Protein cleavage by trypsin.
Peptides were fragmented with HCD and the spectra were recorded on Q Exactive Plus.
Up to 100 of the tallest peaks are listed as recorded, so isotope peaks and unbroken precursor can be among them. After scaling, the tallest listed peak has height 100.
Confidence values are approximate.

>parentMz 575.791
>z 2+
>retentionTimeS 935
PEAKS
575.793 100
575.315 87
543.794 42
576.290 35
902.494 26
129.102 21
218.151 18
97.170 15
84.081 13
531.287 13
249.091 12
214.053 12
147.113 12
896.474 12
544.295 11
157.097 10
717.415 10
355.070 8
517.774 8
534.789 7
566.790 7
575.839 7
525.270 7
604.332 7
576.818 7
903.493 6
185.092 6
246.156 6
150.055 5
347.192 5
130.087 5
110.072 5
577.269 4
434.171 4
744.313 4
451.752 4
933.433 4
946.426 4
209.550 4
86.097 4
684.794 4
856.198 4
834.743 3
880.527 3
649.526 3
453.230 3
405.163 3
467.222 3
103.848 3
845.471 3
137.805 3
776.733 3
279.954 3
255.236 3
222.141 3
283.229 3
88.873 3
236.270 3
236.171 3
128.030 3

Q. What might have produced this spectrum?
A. TM(ox)GQIEKEAK
Match confidence: 99%

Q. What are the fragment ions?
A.
84.081 Imm-K-NH3
86.097 Imm-L/I
129.102 y1-H2O
130.087 y1-NH3
147.113 y1
185.092 b2-CH4SO
218.151 y2
249.091 b2
347.192 y3
434.171 b4
451.752 y8(2+)
467.222 b8(2+)
525.270 y9(2+)
543.794 p-CH4SO(2+)
544.295 p-CH4SO(2+) 13C
566.790 p-H2O(2+)
575.793 p(2+)
576.290 p(2+) 13C
604.332 y5
717.415 y6
845.471 y7
902.494 y8
903.493 y8 13C
933.433 b8

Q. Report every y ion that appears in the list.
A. y1, y2, y3, y5, y6, y7, y8 and y9.

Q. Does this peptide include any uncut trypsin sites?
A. n = 1; after K7.

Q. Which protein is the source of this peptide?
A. Eukaryotic translation initiation factor 4G1, isoform B (eIF4G1, A8DZ29), residues 1263 to 1272.

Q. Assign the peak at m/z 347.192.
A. The signal at m/z 347.192 is annotated y3: the last 3 residues (EAK), charge 1+.